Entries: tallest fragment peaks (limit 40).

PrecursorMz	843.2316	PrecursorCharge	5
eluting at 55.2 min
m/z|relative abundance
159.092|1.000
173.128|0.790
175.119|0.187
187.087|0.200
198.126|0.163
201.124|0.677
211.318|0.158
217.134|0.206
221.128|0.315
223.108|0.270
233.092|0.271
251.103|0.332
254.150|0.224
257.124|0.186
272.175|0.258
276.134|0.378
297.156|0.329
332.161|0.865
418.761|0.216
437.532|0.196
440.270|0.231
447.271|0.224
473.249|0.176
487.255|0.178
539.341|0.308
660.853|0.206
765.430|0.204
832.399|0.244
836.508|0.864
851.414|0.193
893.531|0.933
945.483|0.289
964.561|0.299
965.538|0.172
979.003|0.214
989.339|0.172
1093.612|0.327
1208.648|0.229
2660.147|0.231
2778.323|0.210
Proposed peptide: YSVWIGGSILASLSTFQQMWISKQEYDEAGPSIVHRK (prob. 90%)
Modifications: none; Chemical formula: C192H291N49O56S; Theoretical neutral mass: 4211.1150 Da; Intensity explained: 71%; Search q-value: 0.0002; Stretches of unproven order: Y1-S2, V3-S14, T15-W20, I21-Y26, P31-I33, H35-K37
Assignments:
159.092 immonium W
173.128 int. SI-CO
201.124 int. SI
223.108 a2
233.092 b2-H2O
251.103 b2
257.124 int. QQ
276.134 int. FQ
332.161 b3-H2O
418.761 y7++
440.270 y3
447.271 y8++
539.341 y4
832.399 b8-H2O
836.508 y7
893.531 y8
945.483 b9-H2O
964.561 y9
979.003 y17++
1093.612 y10
1208.648 y11
2778.323 y23

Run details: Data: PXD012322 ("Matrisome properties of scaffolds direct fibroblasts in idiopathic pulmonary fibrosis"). Origin (species): Homo sapiens. Conditions of this sample: clinical group: healthy. The protein sample was treated with trypsin for digestion. Instrument: Q Exactive (fragmentation by HCD).